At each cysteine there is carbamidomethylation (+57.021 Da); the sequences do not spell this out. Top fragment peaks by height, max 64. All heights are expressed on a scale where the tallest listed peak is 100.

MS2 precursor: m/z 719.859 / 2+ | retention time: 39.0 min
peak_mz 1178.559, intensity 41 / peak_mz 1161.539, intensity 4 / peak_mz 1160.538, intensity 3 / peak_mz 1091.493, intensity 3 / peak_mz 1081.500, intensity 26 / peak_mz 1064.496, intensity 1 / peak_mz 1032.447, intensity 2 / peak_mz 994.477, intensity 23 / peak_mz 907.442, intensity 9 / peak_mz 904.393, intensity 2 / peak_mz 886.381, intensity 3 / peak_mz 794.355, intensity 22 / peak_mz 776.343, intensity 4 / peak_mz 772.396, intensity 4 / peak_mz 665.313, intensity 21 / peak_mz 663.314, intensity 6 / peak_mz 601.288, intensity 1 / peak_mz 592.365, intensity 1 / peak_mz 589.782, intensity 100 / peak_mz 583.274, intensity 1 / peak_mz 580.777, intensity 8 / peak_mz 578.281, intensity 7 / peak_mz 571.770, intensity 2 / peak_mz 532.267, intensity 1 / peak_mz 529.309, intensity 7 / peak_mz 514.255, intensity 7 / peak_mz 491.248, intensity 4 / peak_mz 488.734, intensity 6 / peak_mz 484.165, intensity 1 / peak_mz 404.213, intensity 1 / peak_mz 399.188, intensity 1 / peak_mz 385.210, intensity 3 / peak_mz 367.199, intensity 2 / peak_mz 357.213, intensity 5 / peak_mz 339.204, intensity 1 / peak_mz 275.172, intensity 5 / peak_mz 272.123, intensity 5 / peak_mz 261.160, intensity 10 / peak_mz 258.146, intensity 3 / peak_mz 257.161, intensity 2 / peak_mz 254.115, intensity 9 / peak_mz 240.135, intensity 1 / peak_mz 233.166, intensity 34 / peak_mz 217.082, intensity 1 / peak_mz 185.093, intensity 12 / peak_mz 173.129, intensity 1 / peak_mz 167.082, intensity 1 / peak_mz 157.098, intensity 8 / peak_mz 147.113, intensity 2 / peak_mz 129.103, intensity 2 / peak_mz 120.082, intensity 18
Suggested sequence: LFPSSLESSSEQK
Probability correct: 99%
Alternatives: none
Modifications: none
Molecular formula: C62H99N15O24
Calculated monoisotopic mass: 1437.6987 Da
Bond coverage: 12 of 12
Source protein: TIR domain-containing adapter molecule 1 (TICAM1, Q8IUC6)
Residues: 381-393
Precursor neutral mass: 1437.703 Da
Order not fixed by the main ion series: none
Fragment matches:
peak_mz 1178.559, intensity 41, assignment y11 / peak_mz 1161.539, intensity 4, assignment y11-NH3 / peak_mz 1160.538, intensity 3, assignment y11-H2O / peak_mz 1091.493, intensity 3, assignment none / peak_mz 1081.500, intensity 26, assignment y10 / peak_mz 1064.496, intensity 1, assignment none / peak_mz 1032.447, intensity 2, assignment none / peak_mz 994.477, intensity 23, assignment y9 / peak_mz 907.442, intensity 9, assignment y8 / peak_mz 904.393, intensity 2, assignment none / peak_mz 886.381, intensity 3, assignment none / peak_mz 794.355, intensity 22, assignment y7 / peak_mz 776.343, intensity 4, assignment y7-H2O / peak_mz 772.396, intensity 4, assignment none / peak_mz 665.313, intensity 21, assignment y6 / peak_mz 663.314, intensity 6, assignment y12²⁺ / peak_mz 601.288, intensity 1, assignment internal PSSLES / peak_mz 592.365, intensity 1, assignment none / peak_mz 589.782, intensity 100, assignment y11²⁺ / peak_mz 583.274, intensity 1, assignment none / peak_mz 580.777, intensity 8, assignment y11-H2O²⁺ / peak_mz 578.281, intensity 7, assignment y5 / peak_mz 571.770, intensity 2, assignment none / peak_mz 532.267, intensity 1, assignment none / peak_mz 529.309, intensity 7, assignment none / peak_mz 514.255, intensity 7, assignment internal PSSLE / peak_mz 491.248, intensity 4, assignment y4 / peak_mz 488.734, intensity 6, assignment y9-H2O²⁺ / peak_mz 484.165, intensity 1, assignment none / peak_mz 404.213, intensity 1, assignment y3 / peak_mz 399.188, intensity 1, assignment none / peak_mz 385.210, intensity 3, assignment internal PSSL / peak_mz 367.199, intensity 2, assignment none / peak_mz 357.213, intensity 5, assignment none / peak_mz 339.204, intensity 1, assignment none / peak_mz 275.172, intensity 5, assignment y2 / peak_mz 272.123, intensity 5, assignment internal PSS / peak_mz 261.160, intensity 10, assignment b2 / peak_mz 258.146, intensity 3, assignment y2-NH3 / peak_mz 257.161, intensity 2, assignment y2-H2O / peak_mz 254.115, intensity 9, assignment internal PSS-H2O / peak_mz 240.135, intensity 1, assignment none / peak_mz 233.166, intensity 34, assignment a2 / peak_mz 217.082, intensity 1, assignment internal ES / peak_mz 185.093, intensity 12, assignment internal PS / peak_mz 173.129, intensity 1, assignment none / peak_mz 167.082, intensity 1, assignment internal PS-H2O / peak_mz 157.098, intensity 8, assignment internal PS-CO / peak_mz 147.113, intensity 2, assignment y1 / peak_mz 129.103, intensity 2, assignment y1-H2O / peak_mz 120.082, intensity 18, assignment immonium F

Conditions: Organism: Homo sapiens. Precursors were fragmented using HCD.